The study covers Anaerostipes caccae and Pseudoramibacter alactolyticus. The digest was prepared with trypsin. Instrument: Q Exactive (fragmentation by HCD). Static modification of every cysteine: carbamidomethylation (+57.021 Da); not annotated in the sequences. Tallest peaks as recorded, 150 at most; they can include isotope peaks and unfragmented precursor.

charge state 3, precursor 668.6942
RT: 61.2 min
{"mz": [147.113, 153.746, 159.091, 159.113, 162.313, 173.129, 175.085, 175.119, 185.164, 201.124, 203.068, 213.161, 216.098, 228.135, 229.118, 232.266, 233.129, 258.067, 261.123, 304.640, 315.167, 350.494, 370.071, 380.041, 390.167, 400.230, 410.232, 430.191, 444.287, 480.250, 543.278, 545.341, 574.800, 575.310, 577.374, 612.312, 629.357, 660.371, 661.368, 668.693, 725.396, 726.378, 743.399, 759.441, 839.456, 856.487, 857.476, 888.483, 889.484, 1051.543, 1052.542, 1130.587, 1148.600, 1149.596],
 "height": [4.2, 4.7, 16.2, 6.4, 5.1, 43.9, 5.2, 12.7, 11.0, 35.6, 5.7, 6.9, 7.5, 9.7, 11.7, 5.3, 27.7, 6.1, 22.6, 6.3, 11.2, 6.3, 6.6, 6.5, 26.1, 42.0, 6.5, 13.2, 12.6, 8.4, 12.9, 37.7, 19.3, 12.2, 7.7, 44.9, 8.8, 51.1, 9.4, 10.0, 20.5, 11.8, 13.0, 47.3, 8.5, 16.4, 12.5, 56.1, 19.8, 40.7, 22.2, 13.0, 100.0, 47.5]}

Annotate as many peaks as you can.
y1 +R at 175.119, y4 +GIV at 444.287, y5 +T at 545.341, y6 +D at 660.371, y7 +V at 759.441, y8 +E at 888.483, y9 +Y at 1051.543, y10 +P at 1148.600, y10++ at 574.800, b2 +SL at 201.124, b6 at 629.357, b7 +N at 743.399, b8 +I at 856.487, y10-H2O at 1130.587, b7-H2O at 725.396, b7-NH3 at 726.378, b8-NH3 at 839.456, a2 at 173.129, p+++ at 668.693, internal IV-CO at 185.164, internal DS at 203.068, internal IV at 213.161, internal LN at 228.135, internal LD at 229.118, internal PY-CO at 233.129, internal PY at 261.123, internal SLN at 315.167, internal PYE at 390.167, y6 isotope at 661.368, y8 isotope at 889.484, y9 isotope at 1052.542, y10 isotope at 1149.596

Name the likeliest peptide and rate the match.
SLLDSLNIPYEVDTGIVR
Posterior probability: 0.99

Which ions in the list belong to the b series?
b2, b6, b7 and b8.